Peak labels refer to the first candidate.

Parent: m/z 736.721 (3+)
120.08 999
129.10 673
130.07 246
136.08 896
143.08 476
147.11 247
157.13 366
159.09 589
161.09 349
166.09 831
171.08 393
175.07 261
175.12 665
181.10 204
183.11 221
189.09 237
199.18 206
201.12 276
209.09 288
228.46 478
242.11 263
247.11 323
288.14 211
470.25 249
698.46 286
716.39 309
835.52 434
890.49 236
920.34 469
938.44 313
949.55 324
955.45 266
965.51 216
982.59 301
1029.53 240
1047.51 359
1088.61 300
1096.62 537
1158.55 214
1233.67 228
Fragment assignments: 175.12 [y_1], 698.46 [y_6], 835.52 [y_7], 982.59 [y_8], 247.11 [b_2], 183.11 [b_2-CH4SO], 120.08 [imm. F], 136.08 [imm. Y]
Interpretation: VM(ox)YNQSTATTLFHSLPLLR, probability 90%
Formula: C99H158N26O29S | Theoretical neutral mass: 2207.1409 Da | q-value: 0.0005 | Protein: Phosphatidylinositol N-acetylglucosaminyltransferase subunit A (PIGA, P37287) | Location: 96-114 | Organism: Homo sapiens | Precursor neutral mass: 2207.141 Da

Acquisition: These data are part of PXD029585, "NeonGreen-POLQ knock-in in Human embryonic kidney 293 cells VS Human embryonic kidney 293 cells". This one is from Homo sapiens. Sample conditions: strain: HEK-293T; material: nuclear extract; extract: mNeonGreen-Trap immunoprecipitation. The sample was digested using trypsin. Fragment spectra were generated by HCD and measured on Orbitrap Exploris 480.